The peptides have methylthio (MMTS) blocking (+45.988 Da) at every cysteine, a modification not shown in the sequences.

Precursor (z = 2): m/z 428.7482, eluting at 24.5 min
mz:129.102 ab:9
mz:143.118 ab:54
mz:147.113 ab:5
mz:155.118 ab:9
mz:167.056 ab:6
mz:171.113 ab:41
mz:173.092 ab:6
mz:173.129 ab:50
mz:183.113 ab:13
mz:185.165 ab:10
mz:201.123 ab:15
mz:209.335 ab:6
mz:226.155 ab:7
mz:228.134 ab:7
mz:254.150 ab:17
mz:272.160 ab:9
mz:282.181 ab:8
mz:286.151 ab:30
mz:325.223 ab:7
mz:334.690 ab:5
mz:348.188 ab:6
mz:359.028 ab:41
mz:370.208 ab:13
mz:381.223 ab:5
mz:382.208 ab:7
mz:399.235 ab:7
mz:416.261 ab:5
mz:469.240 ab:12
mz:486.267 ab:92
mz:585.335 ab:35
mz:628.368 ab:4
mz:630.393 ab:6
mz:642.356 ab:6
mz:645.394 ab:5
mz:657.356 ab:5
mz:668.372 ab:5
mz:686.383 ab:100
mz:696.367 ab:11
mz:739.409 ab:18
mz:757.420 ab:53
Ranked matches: {"VAPNSQLK": 0.95}
Modifications: none; Theoretical neutral mass: 855.4814 Da; Mass error: +0.5 ppm; Bond coverage: 5 of 7; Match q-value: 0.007; Precursor neutral mass: 855.482 Da; Order not fixed by the main ion series: P3-N4, Q6-L7
Peak labels: 129.102 [y1-H2O+], 143.118 [a2+], 147.113 [y1+], 171.113 [b2+], 334.690 [y6-H2O++], 370.208 [y7-H2O++], 382.208 [b4+], 469.240 [b5+], 668.372 [y6-H2O+], 686.383 [y6+], 739.409 [y7-H2O+], 757.420 [y7+]

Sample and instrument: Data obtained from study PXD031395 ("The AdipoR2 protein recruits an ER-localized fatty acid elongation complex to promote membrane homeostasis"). The study covers Caenorhabditis elegans and Homo sapiens. Anti-HA co-immunoprecipitation proteomics to find interaction partners of the membrane fluidity regulators AdipoR2 (HA-tagged, stably expressed in HEK293 cells, with or without palmitic acid) and its C. elegans homolog PAQR-2 (endogenously HA-tagged). Tagged samples were compared with untagged controls in two independent rounds per organism. Sample conditions: strain: HEK293; material: cells; genotype: HA::AdipoR2 stable expression; extract: anti-HA immunoprecipitate; method: Q Exactive HF, HCD. The enzyme used for digestion was trypsin. The fragments were produced by HCD.